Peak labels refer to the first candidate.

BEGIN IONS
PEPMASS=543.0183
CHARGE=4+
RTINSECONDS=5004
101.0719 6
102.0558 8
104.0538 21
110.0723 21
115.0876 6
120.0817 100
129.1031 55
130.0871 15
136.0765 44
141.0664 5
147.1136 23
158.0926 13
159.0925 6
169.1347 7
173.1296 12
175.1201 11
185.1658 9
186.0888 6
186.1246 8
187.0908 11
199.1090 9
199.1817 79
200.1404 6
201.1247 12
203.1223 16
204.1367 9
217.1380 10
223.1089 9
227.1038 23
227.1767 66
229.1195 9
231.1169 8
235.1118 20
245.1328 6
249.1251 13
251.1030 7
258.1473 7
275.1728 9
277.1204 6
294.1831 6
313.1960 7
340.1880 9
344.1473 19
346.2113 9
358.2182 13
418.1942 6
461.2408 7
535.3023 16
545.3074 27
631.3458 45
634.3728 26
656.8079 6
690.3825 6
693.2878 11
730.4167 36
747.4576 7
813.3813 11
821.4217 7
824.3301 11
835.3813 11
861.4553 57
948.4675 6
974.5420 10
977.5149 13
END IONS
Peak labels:
101.0719 Imm-Q
102.0558 Imm-E
104.0538 Imm-M
110.0723 Imm-H
120.0817 Imm-F
129.1031 y1-H2O
130.0871 y1-NH3
136.0765 Imm-Y
147.1136 y1
158.0926 a2
186.0888 b2
258.1473 y2-H2O
277.1204 y4-NH3²⁺
340.1880 PEL internal
418.1942 y6²⁺
656.8079 y10²⁺
835.3813 y6
948.4675 y7
Top hit: NAGKPELFNSYIHQMYEK
Conf.: very likely, 90%
Calculated mass: 2168.0361 Da
Error: +3.7 ppm
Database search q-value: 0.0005
Protein match: Dck1p (DCK1, A0A1D8PH11)
Organism: Candida albicans
Neutral mass: 2168.044 Da
Order taken from the database: N1-A2, G3-F8, N9-Y11, H13-E17

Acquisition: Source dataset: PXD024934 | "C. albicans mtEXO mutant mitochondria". The sample under study is from Candida albicans. The protein sample was treated with trypsin for digestion. For these measurements the instrument was LTQ Orbitrap Elite and fragmentation was done by HCD.